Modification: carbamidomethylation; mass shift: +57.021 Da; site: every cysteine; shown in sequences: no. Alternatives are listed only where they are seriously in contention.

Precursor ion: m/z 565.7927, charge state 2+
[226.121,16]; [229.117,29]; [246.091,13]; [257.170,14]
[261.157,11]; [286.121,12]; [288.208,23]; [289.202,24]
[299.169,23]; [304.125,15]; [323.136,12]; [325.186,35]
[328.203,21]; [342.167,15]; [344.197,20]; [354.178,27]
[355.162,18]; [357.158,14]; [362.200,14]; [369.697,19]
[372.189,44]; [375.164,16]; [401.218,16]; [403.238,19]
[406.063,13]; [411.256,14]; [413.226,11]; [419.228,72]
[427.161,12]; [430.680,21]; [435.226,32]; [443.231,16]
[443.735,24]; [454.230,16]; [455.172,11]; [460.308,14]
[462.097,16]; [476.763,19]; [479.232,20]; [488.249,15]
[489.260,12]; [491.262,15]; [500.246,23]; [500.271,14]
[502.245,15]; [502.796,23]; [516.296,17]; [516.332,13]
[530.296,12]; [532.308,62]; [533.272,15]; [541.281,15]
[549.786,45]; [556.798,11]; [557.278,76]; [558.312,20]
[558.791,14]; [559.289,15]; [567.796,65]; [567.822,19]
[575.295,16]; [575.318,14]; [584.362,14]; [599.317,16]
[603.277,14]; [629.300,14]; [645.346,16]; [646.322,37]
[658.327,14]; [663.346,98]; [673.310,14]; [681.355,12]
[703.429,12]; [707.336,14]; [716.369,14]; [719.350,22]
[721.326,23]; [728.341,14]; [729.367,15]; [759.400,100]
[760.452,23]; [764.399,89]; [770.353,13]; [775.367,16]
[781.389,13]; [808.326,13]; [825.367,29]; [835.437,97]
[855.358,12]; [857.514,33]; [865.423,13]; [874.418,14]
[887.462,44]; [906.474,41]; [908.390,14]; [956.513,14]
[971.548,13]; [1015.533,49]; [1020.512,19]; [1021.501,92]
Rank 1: DKQLNEDLR (0.99)
Chemical formula: C46H79N15O18; Backbone bonds with an ion: 7 of 8; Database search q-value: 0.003; Source protein: Porin (SAMN05444388_101124, A0A1M5FVJ1); Protein's organism: Flavobacterium johnsoniae; Observed mass: 1129.571 Da; Specificity: one end was not made by the enzyme; Order not shown by the fragments: L8-R9
Peak labels:
ion	m/z
b2-H2O	226.121
y2	288.208
a3	344.197
b3-H2O	354.178
b3-NH3	355.162
b3	372.189
y3	403.238
y7-H2O^2	435.226
precursor-H2O^2	556.798
precursor-NH3^2	557.278
b5	599.317
y5-NH3	629.300
y5	646.322
y6	759.400
b7-H2O	825.367
y7	887.462
y8	1015.533

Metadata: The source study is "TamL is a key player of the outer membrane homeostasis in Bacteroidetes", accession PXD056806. The sample comes from Flavobacterium johnsoniae. The digest was prepared with trypsin. MS instrument: timsTOF Pro.